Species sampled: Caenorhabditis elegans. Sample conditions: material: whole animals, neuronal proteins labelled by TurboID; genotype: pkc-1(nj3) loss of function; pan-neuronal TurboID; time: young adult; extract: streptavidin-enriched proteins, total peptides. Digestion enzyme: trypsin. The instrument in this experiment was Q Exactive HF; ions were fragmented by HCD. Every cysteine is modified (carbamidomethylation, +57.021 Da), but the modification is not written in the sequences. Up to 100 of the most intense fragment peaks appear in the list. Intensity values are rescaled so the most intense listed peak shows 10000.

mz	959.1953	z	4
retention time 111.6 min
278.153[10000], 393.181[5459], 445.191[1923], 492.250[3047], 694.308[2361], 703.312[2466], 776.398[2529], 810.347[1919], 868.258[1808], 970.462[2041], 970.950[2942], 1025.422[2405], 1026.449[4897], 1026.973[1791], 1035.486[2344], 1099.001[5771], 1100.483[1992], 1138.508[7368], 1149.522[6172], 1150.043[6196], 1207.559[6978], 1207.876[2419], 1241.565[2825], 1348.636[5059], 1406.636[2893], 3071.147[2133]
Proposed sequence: ITDDLEAHQDPSTLTEQEEQRVCYAQNAVVDMK
Estimated confidence: 90%
Modified residues: only the fixed ones
Calculated monoisotopic mass: 3832.7520 Da
Intensity explained: 53%
Bonds covered: 9 of 32
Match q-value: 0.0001
Protein: Acetyl-CoA carboxylase (pod-2, H2L0M0)
Species: Caenorhabditis elegans
Marked peaks: y2 at 278.153, b10 at 1138.508, y19^2 at 1149.522, y18^2 at 1099.001, y3 at 393.181, y23^2 at 1348.636, y4 at 492.250, y7 at 776.398, b13-18^2 at 703.312, y16^2 at 970.462, b4 at 445.191